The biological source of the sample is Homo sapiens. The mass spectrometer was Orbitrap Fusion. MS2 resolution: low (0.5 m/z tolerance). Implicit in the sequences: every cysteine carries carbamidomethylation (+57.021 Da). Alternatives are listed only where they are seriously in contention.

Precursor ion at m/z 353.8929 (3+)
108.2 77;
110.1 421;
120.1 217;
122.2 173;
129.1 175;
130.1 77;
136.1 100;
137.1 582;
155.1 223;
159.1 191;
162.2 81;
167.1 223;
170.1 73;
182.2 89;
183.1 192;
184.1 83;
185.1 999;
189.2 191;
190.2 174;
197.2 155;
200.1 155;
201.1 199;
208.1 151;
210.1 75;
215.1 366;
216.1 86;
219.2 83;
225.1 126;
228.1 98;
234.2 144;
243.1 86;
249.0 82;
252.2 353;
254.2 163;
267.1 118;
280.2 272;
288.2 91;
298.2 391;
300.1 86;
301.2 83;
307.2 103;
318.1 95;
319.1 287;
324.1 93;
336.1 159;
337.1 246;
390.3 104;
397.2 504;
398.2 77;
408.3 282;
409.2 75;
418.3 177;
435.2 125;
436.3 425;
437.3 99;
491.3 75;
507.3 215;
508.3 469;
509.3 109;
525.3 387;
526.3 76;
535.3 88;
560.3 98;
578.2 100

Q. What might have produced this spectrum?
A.
1) K(+8.01)AEVVQVIR(+10.01) (confidence 0.99)

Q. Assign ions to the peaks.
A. 167.1 [y1-H2O+], 185.1 [y1+], 208.1 [b2+], 280.2 [y2-H2O+], 298.2 [y2+], 319.1 [b3-H2O+], 337.1 [b3+], 397.2 [y3+], 398.2 [y3+ isotope], 436.3 [b4+], 437.3 [b4+ isotope], 525.3 [y4+], 526.3 [y4+ isotope], 535.3 [b5+]